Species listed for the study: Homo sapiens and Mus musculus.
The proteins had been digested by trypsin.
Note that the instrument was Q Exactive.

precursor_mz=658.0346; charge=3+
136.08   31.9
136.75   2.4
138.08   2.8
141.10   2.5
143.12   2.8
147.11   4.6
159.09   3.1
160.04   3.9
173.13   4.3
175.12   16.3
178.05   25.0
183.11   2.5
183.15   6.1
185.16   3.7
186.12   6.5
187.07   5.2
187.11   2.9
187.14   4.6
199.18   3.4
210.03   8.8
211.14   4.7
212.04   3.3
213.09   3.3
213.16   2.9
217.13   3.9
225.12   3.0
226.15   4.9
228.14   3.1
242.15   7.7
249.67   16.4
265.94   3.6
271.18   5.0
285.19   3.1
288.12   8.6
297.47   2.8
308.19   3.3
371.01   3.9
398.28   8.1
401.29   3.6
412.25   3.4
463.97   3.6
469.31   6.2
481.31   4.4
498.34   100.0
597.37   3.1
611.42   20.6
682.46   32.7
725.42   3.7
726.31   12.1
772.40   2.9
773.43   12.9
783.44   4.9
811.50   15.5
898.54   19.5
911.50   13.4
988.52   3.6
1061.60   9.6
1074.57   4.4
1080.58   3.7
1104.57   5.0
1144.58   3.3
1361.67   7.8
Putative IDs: {"GKVLAQQGEYSEAIPILR": "99%"}
Modified residues: none
Molecular formula: C88H146N24O27
Calculated mass: 1971.0789 Da
Precursor mass error: +1.5 ppm
Explained intensity: 69%
Cleavages seen: 13 of 17
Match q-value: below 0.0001
Measured neutral mass: 1971.082 Da
Order not shown by the fragments: G1-K2, Q7-E9
Assignments: 498.34: y4, 682.46: y6, 136.08: immonium Y, 611.42: y5, 898.54: y8, 249.67: y4++, 175.12: y1, 811.50: y7, 911.50: b9, 1061.60: y9, 288.12: internal-SEA, 398.28: b4, 1361.67: b13, 186.12: b2, 469.31: b5, 183.15: internal-IP-CO, 187.07: internal-GE, 271.18: y2-NH3, 226.15: b5-H2O++, 211.14: internal-IP, 481.31: y4-NH3, 1074.57: b10, 185.16: internal-VL-CO, 401.29: y3, 412.25: internal-VLAQ, 597.37: b6, 285.19: b3, 213.16: internal-VL